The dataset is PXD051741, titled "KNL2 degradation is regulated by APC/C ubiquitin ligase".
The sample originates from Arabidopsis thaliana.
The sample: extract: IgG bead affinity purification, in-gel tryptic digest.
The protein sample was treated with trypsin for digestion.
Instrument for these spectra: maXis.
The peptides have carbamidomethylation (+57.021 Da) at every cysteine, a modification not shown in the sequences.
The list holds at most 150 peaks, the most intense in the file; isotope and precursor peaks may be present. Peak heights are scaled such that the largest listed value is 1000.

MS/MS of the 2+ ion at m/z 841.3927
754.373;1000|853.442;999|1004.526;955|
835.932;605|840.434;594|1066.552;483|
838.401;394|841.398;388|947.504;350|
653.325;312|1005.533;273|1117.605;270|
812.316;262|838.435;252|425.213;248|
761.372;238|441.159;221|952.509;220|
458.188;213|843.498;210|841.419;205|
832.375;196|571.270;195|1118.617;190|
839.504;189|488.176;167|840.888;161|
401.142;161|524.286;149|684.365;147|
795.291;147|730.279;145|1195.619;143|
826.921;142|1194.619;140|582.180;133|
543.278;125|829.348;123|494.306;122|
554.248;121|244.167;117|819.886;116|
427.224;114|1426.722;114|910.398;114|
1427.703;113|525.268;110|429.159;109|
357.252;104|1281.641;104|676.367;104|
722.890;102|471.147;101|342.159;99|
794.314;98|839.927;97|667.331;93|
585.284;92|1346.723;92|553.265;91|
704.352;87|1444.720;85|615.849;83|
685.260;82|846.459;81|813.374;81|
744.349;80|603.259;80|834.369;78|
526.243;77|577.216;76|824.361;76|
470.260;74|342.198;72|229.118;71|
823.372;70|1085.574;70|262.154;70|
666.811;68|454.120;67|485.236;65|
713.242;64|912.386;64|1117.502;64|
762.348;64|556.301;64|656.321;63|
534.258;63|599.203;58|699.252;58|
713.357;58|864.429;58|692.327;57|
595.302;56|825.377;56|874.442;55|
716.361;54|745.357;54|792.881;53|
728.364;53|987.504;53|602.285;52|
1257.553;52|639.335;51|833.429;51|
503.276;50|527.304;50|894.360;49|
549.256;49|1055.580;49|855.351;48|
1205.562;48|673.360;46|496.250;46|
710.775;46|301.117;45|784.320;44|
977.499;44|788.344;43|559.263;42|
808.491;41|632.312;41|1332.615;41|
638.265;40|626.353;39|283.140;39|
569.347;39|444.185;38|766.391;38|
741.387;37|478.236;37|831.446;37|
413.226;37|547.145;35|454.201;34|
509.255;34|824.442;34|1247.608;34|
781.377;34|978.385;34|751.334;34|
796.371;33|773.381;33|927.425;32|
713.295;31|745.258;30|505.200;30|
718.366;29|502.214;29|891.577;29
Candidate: NGDNSQNVVTEVYSR (99%)
Theoretical neutral mass: 1680.7703 Da
Mass error: +0.3 ppm
Intensity explained: 33%
Bond coverage: 10 of 14
Observed mass: 1680.771 Da
Annotation: [(262.154, "y2"), (401.142, "b4"), (425.213, "y3"), (427.224, "y7^2"), (444.185, "NSQN internal"), (471.147, "b5-17"), (488.176, "b5"), (524.286, "y4"), (525.268, "y9-17^2"), (599.203, "b6-17"), (632.312, "y11-18^2"), (653.325, "y5"), (713.242, "b7-17"), (730.279, "b7"), (754.373, "y6"), (812.316, "b8-17"), (829.348, "b8"), (832.375, "precursor-18^2"), (841.398, "precursor^2"), (853.442, "y7"), (910.398, "b9-18"), (952.509, "y8"), (1066.552, "y9"), (1194.619, "y10"), (1195.619, "y10 13C"), (1257.553, "b12"), (1281.641, "y11")]